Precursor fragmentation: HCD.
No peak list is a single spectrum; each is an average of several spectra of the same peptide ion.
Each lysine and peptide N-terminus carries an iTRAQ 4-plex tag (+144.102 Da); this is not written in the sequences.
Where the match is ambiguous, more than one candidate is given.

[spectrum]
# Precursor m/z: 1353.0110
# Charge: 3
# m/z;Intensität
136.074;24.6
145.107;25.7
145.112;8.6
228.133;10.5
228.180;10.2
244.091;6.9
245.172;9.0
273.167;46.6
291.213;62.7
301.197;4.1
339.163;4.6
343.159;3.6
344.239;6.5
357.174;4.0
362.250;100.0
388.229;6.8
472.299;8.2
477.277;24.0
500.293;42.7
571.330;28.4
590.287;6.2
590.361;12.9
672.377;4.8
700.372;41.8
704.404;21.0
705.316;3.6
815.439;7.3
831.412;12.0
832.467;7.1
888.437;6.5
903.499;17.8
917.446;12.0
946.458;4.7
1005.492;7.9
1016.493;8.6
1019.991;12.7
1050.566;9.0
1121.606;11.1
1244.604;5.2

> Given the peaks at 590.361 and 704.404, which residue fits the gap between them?
With a residue mass of 114.043, asparagine (N) matches the gap of 114.043.

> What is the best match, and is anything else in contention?
QVQAEMGQIDSDKDGFISLNELNDAFAQNLDAK
ID confidence: very strong, 99%

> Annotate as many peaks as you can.
- 145.107: whole tag
- 228.133: internal VQ
- 244.091: internal NE
- 245.172: a1+
- 273.167: b1+
- 291.213: y1+
- 343.159: internal LND
- 344.239: a2+
- 357.174: internal QID
- 362.250: y2+
- 388.229: internal DK
- 472.299: a3+
- 477.277: y3+
- 500.293: b3+
- 571.330: b4+
- 590.287: internal DSDK
- 590.361: y4+
- 672.377: a5+
- 700.372: b5+
- 704.404: y5+
- 815.439: y6-NH3+
- 831.412: b6+
- 832.467: y6+
- 888.437: b7+
- 903.499: y7+
- 917.446: b14++
- 1016.493: b8+
- 1050.566: y8+
- 1121.606: y9+
- 1244.604: b10+